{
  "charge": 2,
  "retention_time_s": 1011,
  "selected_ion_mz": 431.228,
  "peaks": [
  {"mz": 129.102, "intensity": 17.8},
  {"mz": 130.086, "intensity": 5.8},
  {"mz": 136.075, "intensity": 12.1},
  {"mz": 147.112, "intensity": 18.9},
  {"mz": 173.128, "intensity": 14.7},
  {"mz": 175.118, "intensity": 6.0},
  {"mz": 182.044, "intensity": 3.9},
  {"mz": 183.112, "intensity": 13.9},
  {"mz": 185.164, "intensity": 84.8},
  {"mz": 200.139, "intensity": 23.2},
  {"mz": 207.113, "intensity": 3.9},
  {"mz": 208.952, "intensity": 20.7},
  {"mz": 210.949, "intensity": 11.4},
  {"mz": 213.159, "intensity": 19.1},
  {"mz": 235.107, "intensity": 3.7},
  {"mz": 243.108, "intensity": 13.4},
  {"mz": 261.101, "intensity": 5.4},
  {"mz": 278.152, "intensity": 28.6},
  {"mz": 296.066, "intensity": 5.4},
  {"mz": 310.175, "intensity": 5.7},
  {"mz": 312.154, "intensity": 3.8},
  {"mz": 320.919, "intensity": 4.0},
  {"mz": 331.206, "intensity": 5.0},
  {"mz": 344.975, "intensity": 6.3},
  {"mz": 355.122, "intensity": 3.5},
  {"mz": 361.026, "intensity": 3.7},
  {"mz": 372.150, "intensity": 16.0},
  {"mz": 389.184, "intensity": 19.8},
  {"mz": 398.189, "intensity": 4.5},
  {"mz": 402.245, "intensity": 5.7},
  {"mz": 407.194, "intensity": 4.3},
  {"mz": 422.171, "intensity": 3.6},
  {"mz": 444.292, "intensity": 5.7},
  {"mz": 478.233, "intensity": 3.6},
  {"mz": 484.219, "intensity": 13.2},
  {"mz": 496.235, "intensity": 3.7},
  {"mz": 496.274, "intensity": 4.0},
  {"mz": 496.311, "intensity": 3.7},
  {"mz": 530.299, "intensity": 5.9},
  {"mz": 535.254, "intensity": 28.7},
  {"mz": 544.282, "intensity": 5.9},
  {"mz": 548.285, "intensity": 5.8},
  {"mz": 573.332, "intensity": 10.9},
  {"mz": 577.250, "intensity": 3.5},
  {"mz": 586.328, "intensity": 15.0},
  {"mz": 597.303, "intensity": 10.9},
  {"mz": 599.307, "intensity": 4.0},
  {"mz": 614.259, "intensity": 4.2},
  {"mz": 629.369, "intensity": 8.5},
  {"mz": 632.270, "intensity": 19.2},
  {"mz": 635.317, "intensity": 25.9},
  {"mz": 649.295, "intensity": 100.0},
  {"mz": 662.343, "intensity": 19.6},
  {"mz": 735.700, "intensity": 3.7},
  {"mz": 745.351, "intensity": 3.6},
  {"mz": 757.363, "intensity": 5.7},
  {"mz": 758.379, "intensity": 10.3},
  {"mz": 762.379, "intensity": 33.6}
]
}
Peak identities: 129.102 -> y1-H2O; 130.086 -> y1-NH3; 147.112 -> y1; 185.164 -> a2; 213.159 -> b2; 243.108 -> NGA internal; 278.152 -> y2; 310.175 -> b3-NH3; 372.150 -> NGAE internal; 389.184 -> y3-H2O; 407.194 -> y3; 478.233 -> y4; 535.254 -> y5; 632.270 -> y6-NH3; 649.295 -> y6; 745.351 -> y7-NH3; 762.379 -> y7
Proposed peptide: VLNGAEMK (confidence 0.99)
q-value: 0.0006
Neutral mass: 860.441 Da
Order not fixed by the main ion series: none

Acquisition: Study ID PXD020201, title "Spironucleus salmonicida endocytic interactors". Organism of origin: Spironucleus salmonicida. Conditions of this sample: extract: native anti-HA co-immunoprecipitation eluate. Peptides were generated by digestion with trypsin. Instrument | Orbitrap Fusion Lumos.